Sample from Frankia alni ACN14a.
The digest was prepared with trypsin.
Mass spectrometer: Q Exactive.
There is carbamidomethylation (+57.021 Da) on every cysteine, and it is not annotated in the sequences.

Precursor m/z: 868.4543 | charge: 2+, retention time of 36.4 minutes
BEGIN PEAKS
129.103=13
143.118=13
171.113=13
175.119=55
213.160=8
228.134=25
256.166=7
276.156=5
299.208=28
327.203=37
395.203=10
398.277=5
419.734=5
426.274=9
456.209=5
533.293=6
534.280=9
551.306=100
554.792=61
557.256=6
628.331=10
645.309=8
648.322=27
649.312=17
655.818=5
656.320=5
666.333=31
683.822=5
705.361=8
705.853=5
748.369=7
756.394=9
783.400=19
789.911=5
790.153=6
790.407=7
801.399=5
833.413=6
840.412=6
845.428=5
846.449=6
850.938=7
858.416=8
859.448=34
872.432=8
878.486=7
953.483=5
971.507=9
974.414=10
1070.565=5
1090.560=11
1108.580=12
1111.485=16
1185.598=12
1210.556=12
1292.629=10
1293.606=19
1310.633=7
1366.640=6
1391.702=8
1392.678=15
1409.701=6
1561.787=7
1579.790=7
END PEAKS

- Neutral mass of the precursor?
  1734.894 Da, where the mass equals 2 times (m/z − 1.00728).

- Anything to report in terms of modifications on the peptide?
  Yes. Modification(s): deamidation on N12.

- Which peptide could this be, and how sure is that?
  {"AVGVVSDTELVN[Deamidated]GYRR": "confident, 99%"}

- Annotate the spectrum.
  {"a2": 143.118, "b2": 171.113, "y1": 175.119, "int LV": 213.160, "b3": 228.134, "int VGV": 256.166, "a4": 299.208, "b4": 327.203, "a5": 398.277, "b5": 426.274, "y4-H2O": 533.293, "y4-NH3": 534.280, "y4": 551.306, "y9++": 554.792, "b7": 628.331, "y5-NH3": 649.312, "y11++": 655.818, "y11++ M+1": 656.320, "y5": 666.333, "y12++": 705.361, "y6-NH3": 748.369, "y14++": 783.400, "b9-H2O": 840.412, "b9": 858.416, "prec-H2O++": 859.448, "y7": 878.486, "b10": 971.507, "b11": 1070.565, "y9-H2O": 1090.560, "y9": 1108.580, "b12": 1185.598, "y11-H2O": 1292.629, "y11-NH3": 1293.606, "y11": 1310.633, "y12-H2O": 1391.702, "y12-NH3": 1392.678, "y12": 1409.701, "b15": 1561.787}